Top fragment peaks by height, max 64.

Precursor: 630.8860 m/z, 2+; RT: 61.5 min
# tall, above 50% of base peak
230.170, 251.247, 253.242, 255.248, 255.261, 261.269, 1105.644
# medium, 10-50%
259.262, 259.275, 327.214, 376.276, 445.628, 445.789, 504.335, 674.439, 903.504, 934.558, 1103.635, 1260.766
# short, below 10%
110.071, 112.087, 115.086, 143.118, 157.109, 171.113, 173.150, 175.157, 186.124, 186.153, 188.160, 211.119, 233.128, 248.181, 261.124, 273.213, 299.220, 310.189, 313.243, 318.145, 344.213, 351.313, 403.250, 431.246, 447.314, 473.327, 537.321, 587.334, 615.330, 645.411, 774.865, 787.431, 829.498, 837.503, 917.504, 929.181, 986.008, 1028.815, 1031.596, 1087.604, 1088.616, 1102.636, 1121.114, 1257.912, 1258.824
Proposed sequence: VARPYGLGAK[+229.1629] (prob. 0.90)
Modifications: a TMT 6/10/11-plex tag on K10 | Mass error: +1.7 ppm | Matched intensity: 21% | Bonds covered: 7 of 9 | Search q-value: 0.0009
Peak labels:
376.276  y1+
447.314  y2+
504.335  y3+
674.439  y5+
837.503  y6+
934.558  y7+
171.113  b2+
327.214  b3+
587.334  b5+
537.321  y8-NH3++
310.189  b3-NH3+
143.118  a2+
299.220  a3+
1260.766  parent+
112.087  imm(R-NH3)
230.170  cleaved tag

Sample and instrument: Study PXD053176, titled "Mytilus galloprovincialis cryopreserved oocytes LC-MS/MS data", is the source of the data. The sample is from Mytilus galloprovincialis. Sample details: material: oocytes; multiplexed conditions: seawater control, DMSO 1.5 M, ethylene glycol 1.5 M, each cryoprotectant with flash freezing or monitored slow freezing; fraction: 4. Digested with trypsin. The instrument used was LTQ Orbitrap Elite.